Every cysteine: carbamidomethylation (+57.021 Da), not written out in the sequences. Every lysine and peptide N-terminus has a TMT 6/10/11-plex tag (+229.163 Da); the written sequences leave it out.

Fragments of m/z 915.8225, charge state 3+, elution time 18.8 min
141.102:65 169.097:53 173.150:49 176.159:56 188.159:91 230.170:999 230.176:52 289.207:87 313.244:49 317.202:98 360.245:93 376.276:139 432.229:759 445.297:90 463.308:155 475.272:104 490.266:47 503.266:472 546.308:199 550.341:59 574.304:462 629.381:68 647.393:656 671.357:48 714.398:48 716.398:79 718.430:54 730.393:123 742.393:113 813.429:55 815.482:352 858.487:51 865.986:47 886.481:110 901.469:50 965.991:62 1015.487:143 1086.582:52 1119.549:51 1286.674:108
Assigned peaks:
376.276	y1 +K
463.308	y2 +S
550.341	y3 +S
647.393	y4 +P
718.430	y5 +A
815.482	y6 +P
1286.674	y11
865.986	y13 2+ +SK
1086.582	y18 2+
317.202	b1 +S
432.229	b2 +D
503.266	b3 +A
574.304	b4 +A
671.357	b5 +P
742.393	b6 +A
813.429	b7 +A
1015.487	b9 +SD
730.393	b11 2+ +SK
901.469	b15 2+
965.991	b16 2+ +E
445.297	y2-H2O
629.381	y4-H2O
289.207	a1
475.272	a3
546.308	a4
714.398	a6
141.102	internal AP-CO
169.097	internal AP
230.170	tag ion
Candidates, best first:
* SDAAPAASDSKPSSAEPAPSSK 0.99
Calculated mass: 2744.4437 Da; Mass error: +0.7 ppm; Explained intensity: 89%; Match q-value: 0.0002; Measured neutral mass: 2744.446 Da; Residues the ladder does not order: S8-D9, S10-K11, P12-A15

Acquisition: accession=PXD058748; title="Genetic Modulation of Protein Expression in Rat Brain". The origin of the sample is Rattus norvegicus. Recorded for this sample: material: whole brain. Digestion enzyme: trypsin. MS instrument: Orbitrap Fusion | fragmentation: HCD.